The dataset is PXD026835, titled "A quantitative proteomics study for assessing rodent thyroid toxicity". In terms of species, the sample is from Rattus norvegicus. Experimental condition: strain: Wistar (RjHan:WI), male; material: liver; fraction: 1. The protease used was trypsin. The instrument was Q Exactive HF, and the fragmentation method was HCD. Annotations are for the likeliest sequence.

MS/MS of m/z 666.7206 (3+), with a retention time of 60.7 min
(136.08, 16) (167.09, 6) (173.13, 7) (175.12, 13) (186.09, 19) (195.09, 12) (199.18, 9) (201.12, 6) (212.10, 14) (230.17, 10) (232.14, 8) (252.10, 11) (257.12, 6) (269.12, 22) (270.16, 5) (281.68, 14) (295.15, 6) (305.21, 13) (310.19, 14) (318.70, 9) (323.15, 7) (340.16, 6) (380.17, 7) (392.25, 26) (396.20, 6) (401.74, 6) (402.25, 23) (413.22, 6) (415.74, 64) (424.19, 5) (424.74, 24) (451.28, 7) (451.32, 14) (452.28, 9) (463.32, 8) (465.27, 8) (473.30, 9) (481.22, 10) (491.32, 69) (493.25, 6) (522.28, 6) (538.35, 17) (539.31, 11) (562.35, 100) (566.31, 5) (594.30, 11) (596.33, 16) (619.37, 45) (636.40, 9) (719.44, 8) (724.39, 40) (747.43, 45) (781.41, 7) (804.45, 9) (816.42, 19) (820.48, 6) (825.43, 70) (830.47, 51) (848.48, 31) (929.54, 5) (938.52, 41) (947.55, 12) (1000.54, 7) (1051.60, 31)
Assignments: y1 +R = 175.12, y2 +G = 232.14, y4 +GI = 402.25, y5 +H = 539.31, y5^2 = 270.16, y6 +G = 596.33, y8 +GA = 724.39, y9 +T = 825.43, y9^2 = 413.22, y10 +I = 938.52, y11 +L = 1051.60, b1 +(+304.21)-S = 392.25, b2 +V = 491.32, b3 +A = 562.35, b4 +G = 619.37, b5 +Q = 747.43, b6 +T = 848.48, b7 +V = 947.55, y5-NH3 = 522.28, b2-H2O = 473.30, b6-H2O = 830.47, b7-H2O = 929.54, a2 = 463.32, a5 = 719.44, a6 = 820.48, int(GH-CO) = 167.09, int(TV-CO) = 173.13, int(GQ) = 186.09, int(GH) = 195.09, int(TV) = 201.12, int(AGQ) = 257.12, int(GAGH) = 323.15, intact tag = 305.21
Best match: (+304.21)-SVAGQTVLITGAGHGIGR
Probability: 99%
PTMs: a TMTpro tag on the N-terminus | Chemical formula: C80[13C]7H149N25[15N]2O26 | Calculated monoisotopic mass: 1997.1343 Da | Bond coverage: 15 of 17 | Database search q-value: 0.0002 | Protein: 17-beta-hydroxysteroid dehydrogenase 13 (Hsd17b13, Q5M875) | Protein positions: 33-50 | Neutral mass: 1997.140 Da | Order not fixed by the main ion series: G11-A12, G15-I16